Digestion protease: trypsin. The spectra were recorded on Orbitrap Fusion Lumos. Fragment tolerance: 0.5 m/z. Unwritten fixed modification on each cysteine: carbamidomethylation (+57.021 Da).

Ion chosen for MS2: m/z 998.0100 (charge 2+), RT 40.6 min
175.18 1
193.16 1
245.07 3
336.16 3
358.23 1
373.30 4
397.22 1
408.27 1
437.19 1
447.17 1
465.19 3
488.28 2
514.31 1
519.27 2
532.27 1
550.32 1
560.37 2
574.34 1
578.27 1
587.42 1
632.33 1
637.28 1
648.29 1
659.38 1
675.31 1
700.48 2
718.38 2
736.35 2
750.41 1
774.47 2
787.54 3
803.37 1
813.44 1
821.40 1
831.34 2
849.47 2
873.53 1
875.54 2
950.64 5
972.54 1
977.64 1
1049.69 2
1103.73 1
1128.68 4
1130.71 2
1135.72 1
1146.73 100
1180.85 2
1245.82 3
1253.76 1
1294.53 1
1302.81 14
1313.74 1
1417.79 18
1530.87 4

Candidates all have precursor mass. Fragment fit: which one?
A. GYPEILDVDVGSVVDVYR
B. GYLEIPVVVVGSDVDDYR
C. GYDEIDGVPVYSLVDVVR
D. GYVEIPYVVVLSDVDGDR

GYDEIDGVPVYSLVDVVR (C).

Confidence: 99%
Fragment annotation:
| m/z | ion |
|---|---|
| 175.18 | y1 |
| 373.30 | y3 |
| 587.42 | y5 |
| 787.54 | y7 |
| 950.64 | y8 |
| 1146.73 | y10 |
| 1245.82 | y11 |
| 1302.81 | y12 |
| 1417.79 | y13 |
| 1530.87 | y14 |
| 336.16 | b3 |
| 465.19 | b4 |
| 1128.68 | y10-H2O |
| 831.34 | b8-H2O |